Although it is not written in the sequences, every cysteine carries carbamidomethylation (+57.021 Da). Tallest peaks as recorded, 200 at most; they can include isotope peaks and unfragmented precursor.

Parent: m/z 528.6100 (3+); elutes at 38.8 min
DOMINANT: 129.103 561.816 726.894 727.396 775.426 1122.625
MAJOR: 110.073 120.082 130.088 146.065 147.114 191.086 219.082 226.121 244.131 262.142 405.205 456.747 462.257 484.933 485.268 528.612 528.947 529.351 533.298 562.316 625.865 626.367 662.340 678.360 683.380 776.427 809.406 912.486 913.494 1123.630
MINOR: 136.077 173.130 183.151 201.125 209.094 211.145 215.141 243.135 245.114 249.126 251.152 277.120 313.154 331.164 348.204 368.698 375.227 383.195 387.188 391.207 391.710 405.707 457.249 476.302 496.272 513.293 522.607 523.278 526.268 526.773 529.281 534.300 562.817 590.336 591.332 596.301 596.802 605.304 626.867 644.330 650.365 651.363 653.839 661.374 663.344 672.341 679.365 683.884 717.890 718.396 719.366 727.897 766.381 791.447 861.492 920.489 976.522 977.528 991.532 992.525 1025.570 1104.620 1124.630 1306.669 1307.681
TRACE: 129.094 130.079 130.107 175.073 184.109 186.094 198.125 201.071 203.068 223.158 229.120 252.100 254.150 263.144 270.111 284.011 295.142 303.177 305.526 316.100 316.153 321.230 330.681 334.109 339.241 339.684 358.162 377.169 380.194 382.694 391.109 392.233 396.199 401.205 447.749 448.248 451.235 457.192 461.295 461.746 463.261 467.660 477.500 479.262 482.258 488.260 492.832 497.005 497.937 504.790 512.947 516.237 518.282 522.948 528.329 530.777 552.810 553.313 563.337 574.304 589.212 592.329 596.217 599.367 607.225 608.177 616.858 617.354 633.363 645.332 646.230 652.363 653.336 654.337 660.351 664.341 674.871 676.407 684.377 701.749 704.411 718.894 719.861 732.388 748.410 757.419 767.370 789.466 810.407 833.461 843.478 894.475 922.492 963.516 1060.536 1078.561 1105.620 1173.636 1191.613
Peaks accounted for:
147.114,y1+
262.142,y2+
375.227,y3+
462.257,y4+
533.298,y5+
662.340,y6+
775.426,y7+
912.486,y8+
456.747,y8++
1025.570,y9+
513.293,y9++
1122.625,y10+
561.816,y10++
625.865,y11++
683.380,y12++
726.894,y13++
484.933,y13+++
219.082,b2+
334.109,b3+
672.341,b6+
809.406,b7+
405.205,b7++
922.492,b8+
461.746,b8++
526.268,b9++
605.304,b11++
719.366,b13++
129.103,y1-H2O+
130.088,y1-NH3+
244.131,y2-H2O+
245.114,y2-NH3+
644.330,y6-H2O+
757.419,y7-H2O+
894.475,y8-H2O+
1104.620,y10-H2O+
552.810,y10-H2O++
616.858,y11-H2O++
617.354,y11-NH3++
674.871,y12-NH3++
717.890,y13-H2O++
201.071,b2-H2O+
316.100,b3-H2O+
396.199,b7-H2O++
596.301,b11-H2O++
653.336,b12-NH3++
191.086,a2+
522.607,parent-H2O+++
528.612,parent+++
173.130,internal SL-CO
175.073,internal SD-CO
183.151,internal PL-CO
201.125,internal SL
203.068,internal SD
211.145,internal PL
215.141,internal LE-CO
223.158,internal LH-CO
229.120,internal LD
243.135,internal LE
251.152,internal LH
313.154,internal SDK-H2O
316.153,internal SLD
331.164,internal SDK
339.241,internal KPL
348.204,internal PLH
380.194,internal HLE
387.188,internal ASLD
401.205,internal LEAS
451.235,internal HLEA
476.302,internal KPLH
590.336,internal PLHLE
661.374,internal PLHLEA
110.073,immonium H
130.107,y1-H2O+ 13C
263.144,y2+ 13C
405.707,b7++ 13C
457.249,y8++ 13C
463.261,y4+ 13C
485.268,y13+++ 13C
526.773,b9++ 13C
528.947,parent+++ 13C
529.281,parent+++ 13C2
534.300,y5+ 13C
562.316,y10++ 13C
562.817,y10++ 13C2
596.802,b11-H2O++ 13C
626.367,y11++ 13C
626.867,y11++ 13C2
645.332,y6-H2O+ 13C
663.344,y6+ 13C
664.341,y6+ 13C2
683.884,y12++ 13C
718.396,y13-H2O++ 13C
718.894,y13-H2O++ 13C2
719.861,b13++ 13C
727.396,y13++ 13C
727.897,y13++ 13C2
776.427,y7+ 13C
810.407,b7+ 13C
913.494,y8+ 13C
1105.620,y10-H2O+ 13C
1123.630,y10+ 13C
1124.630,y10+ 13C2
Peptide call: MSDKPLHLEASLDK, probability 99%
Elemental formula: C68H114N18O23S
Precursor error: +3.6 ppm
Taxon: Homo sapiens
Order not fixed by the main ion series: none

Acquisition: Species of origin: Homo sapiens. Fragmentation | HCD.